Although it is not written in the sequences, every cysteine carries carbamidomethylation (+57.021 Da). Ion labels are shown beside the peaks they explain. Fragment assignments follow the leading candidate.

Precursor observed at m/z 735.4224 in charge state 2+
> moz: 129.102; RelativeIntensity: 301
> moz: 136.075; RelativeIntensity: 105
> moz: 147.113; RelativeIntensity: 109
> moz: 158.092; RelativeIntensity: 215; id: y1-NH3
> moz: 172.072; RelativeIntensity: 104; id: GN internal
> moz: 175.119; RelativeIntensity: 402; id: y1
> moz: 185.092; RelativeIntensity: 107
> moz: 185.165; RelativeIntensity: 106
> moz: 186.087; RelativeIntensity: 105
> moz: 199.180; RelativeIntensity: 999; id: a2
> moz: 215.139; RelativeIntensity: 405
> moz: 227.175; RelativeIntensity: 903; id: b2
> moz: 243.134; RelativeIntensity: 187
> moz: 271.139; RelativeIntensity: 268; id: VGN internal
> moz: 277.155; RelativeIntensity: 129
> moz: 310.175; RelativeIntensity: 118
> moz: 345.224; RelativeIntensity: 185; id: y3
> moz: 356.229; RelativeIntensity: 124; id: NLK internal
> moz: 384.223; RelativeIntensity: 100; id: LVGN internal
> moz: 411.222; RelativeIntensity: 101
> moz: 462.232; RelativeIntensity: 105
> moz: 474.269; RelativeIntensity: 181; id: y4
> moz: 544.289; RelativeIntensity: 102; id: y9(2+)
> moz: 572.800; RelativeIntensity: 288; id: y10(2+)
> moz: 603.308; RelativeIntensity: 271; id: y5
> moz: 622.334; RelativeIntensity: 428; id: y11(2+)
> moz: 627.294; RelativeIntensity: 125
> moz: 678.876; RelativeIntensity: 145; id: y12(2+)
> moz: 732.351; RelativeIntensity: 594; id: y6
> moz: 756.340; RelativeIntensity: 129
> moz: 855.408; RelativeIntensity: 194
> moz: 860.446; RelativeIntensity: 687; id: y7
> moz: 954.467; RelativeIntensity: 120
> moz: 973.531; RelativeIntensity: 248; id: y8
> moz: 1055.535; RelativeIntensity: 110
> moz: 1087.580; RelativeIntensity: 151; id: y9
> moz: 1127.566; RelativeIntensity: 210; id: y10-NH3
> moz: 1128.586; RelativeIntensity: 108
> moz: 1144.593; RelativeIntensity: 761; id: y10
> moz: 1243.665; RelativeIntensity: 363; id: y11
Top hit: LLVGNLKEEEVAR - 0.99
Modified residues: none
Molecular formula: C64H112N18O21
Monoisotopic mass: 1468.8249 Da
Matched intensity: 74%
Backbone bonds with an ion: 11 of 12
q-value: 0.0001
Source protein: Valine--tRNA ligase, mitochondrial (cyt-20, P28350)
Residues: 719-731
Measured neutral mass: 1468.830 Da
Order taken from the database: V11-A12

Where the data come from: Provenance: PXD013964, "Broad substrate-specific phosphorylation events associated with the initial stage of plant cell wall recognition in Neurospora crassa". Sampled organism(s): Neurospora crassa. Sample details: strain: FGSC 2489; genotype: wild type; medium: Vogel's salts, pre-grown on 2% sucrose; treatment: glucomannodextrins; dose: 2 mM; time: 2 minute. Proteolysis: trypsin. Instrument of acquisition: Q Exactive.